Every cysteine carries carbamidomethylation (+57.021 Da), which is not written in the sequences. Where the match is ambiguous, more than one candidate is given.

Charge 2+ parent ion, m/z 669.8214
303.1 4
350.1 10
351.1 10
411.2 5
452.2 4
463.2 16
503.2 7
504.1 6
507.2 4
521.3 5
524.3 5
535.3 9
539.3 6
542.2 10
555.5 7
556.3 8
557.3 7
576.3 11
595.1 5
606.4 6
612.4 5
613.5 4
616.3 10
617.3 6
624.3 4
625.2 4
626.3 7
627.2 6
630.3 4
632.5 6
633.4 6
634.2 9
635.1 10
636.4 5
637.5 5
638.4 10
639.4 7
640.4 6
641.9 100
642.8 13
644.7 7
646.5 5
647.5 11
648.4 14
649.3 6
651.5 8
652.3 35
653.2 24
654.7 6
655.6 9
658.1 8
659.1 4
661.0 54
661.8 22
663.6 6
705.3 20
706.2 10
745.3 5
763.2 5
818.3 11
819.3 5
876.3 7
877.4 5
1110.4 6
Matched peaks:
303.1  y2
463.2  y3
576.3  y4
705.3  y5
818.3  y6
1110.4  y8
521.3  b4
634.2  b5
763.2  b6
876.3  b7
503.2  b4-18
616.3  b5-18
745.3  b6-18
661.0  precursor-18^2+
706.2  y5 isotope
819.3  y6 isotope
877.4  b7 isotope
Putative peptide: EVYEIELCQR (confidence 0.99)
Modified residues: only the fixed ones; Elemental formula: C57H91N15O20S; Precursor mass error: -0.2 ppm; Share of listed intensity explained: 29%; Precursor neutral mass: 1337.628 Da; Order taken from the database: E1-V2, Y3-E4, Q9-R10

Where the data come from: Experimental condition: run type: standard; material: synthetic tryptic peptide pool. Mass spectrometer Orbitrap Fusion ETD, fragmentation CID. Low-resolution MS/MS; allow 0.5 m/z on fragment masses. Origin: chemical peptide synthesis.